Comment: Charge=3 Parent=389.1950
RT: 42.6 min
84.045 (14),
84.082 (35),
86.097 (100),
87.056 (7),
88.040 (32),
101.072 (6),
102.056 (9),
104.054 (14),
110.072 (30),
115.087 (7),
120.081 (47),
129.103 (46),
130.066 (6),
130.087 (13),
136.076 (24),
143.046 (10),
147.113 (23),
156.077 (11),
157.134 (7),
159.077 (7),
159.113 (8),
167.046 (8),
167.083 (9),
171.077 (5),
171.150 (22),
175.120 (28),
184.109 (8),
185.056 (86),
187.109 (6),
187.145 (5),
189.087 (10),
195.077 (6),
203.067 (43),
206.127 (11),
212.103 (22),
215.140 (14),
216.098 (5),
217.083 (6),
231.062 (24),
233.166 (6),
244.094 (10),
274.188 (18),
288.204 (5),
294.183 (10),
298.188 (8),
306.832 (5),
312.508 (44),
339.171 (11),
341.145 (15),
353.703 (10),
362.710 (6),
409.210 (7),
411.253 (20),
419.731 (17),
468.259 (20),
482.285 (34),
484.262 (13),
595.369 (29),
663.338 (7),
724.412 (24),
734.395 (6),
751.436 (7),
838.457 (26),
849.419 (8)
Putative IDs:
1. DDPNELAHVR, 99%
Modifications: none | Protein: RRM domain-containing protein (NEMVEDRAFT_v1g54798, A7SIE8) | Location: 96-105 | Protein's organism: Nematostella vectensis | Precursor neutral mass: 1164.563 Da | Order not fixed by the main ion series: none
Fragment matches:
84.045 (14) [E-H2O immonium],
84.082 (35) [n/a],
86.097 (100) [L/I immonium],
87.056 (7) [N immonium],
88.040 (32) [a(1)],
101.072 (6) [n/a],
102.056 (9) [E immonium],
104.054 (14) [n/a],
110.072 (30) [H immonium],
115.087 (7) [n/a],
120.081 (47) [n/a],
129.103 (46) [n/a],
130.066 (6) [n/a],
130.087 (13) [n/a],
136.076 (24) [n/a],
143.046 (10) [n/a],
147.113 (23) [n/a],
156.077 (11) [n/a],
157.134 (7) [n/a],
159.077 (7) [n/a],
159.113 (8) [n/a],
167.046 (8) [n/a],
167.083 (9) [n/a],
171.077 (5) [n/a],
171.150 (22) [n/a],
175.120 (28) [y(1)],
184.109 (8) [internal PN-CO],
185.056 (86) [n/a],
187.109 (6) [n/a],
187.145 (5) [n/a],
189.087 (10) [n/a],
195.077 (6) [n/a],
203.067 (43) [a(2)],
206.127 (11) [y(3)^2],
212.103 (22) [internal PN],
215.140 (14) [n/a],
216.098 (5) [internal NE-CO],
217.083 (6) [n/a],
231.062 (24) [b(2)],
233.166 (6) [n/a],
244.094 (10) [internal NE],
274.188 (18) [y(2)],
288.204 (5) [n/a],
294.183 (10) [n/a],
298.188 (8) [y(5)^2],
306.832 (5) [n/a],
312.508 (44) [y(8)^3],
339.171 (11) [n/a],
341.145 (15) [internal PNE],
353.703 (10) [y(6)-H2O^2],
362.710 (6) [y(6)^2],
409.210 (7) [n/a],
411.253 (20) [n/a],
419.731 (17) [y(7)^2],
468.259 (20) [y(8)^2],
482.285 (34) [y(4)],
484.262 (13) [n/a],
595.369 (29) [y(5)],
663.338 (7) [n/a],
724.412 (24) [y(6)],
734.395 (6) [n/a],
751.436 (7) [n/a],
838.457 (26) [y(7)],
849.419 (8) [n/a]

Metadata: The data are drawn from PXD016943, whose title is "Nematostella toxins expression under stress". Organism(s): Nematostella vectensis. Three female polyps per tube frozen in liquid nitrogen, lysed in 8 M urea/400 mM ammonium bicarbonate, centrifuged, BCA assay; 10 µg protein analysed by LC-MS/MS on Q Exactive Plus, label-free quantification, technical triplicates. Sample details: material: whole polyps (3 females pooled); strain: North Carolina population; treatment: control (20 °C, normal conditions). Enzymatic digestion was performed using trypsin. Fragmentation method: HCD.